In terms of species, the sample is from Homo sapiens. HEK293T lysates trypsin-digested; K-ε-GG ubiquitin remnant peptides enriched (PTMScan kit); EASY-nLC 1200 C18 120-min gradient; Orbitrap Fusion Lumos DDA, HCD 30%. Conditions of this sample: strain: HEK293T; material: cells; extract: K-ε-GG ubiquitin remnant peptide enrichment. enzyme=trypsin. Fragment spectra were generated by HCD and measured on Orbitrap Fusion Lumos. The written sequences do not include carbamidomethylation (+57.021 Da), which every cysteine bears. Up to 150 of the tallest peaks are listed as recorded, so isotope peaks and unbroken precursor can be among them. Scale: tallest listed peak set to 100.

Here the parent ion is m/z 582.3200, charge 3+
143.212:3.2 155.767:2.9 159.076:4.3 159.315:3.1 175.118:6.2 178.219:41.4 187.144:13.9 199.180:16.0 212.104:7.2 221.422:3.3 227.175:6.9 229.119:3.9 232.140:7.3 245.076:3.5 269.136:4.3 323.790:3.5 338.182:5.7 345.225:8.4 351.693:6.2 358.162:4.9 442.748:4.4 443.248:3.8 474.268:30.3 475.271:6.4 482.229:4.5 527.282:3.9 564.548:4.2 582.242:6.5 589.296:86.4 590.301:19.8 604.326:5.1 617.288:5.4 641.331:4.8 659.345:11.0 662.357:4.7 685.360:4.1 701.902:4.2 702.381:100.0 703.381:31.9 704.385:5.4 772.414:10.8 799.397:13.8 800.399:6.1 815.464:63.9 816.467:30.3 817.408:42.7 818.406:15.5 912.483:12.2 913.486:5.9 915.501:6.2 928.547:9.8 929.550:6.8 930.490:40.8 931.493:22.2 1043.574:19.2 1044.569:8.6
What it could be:
#1 SATK[GG]DSLIIIDELGR [confident]
Modified residues: a diglycine remnant of ubiquitin on K4
Chemical formula: C74H129N21O27
Calculated monoisotopic mass: 1743.9367 Da
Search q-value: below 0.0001
Protein: DNA mismatch repair protein Msh2 (MSH2, P43246)
Location: 738-752
Species: Homo sapiens
Observed mass: 1743.938 Da
What each peak is: {"159.076": "b2", "175.118": "y1", "199.180": "int. LI-CO", "227.175": "int. LI", "229.119": "int. ID", "232.140": "y2", "245.076": "int. DE", "345.225": "y3", "351.693": "y6^2+", "358.162": "int. IDE", "474.268": "y4", "475.271": "y4 M+1", "589.296": "y5", "590.301": "y5 M+1", "617.288": "b5", "702.381": "y6", "703.381": "y6 M+1", "704.385": "y6 M+2", "799.397": "b7-H2O", "800.399": "b7-H2O M+1", "815.464": "y7", "816.467": "y7 M+1", "817.408": "b7", "818.406": "b7 M+1", "912.483": "b8-H2O", "913.486": "b8-H2O M+1", "928.547": "y8", "929.550": "y8 M+1", "930.490": "b8", "931.493": "b8 M+1", "1043.574": "b9", "1044.569": "b9 M+1"}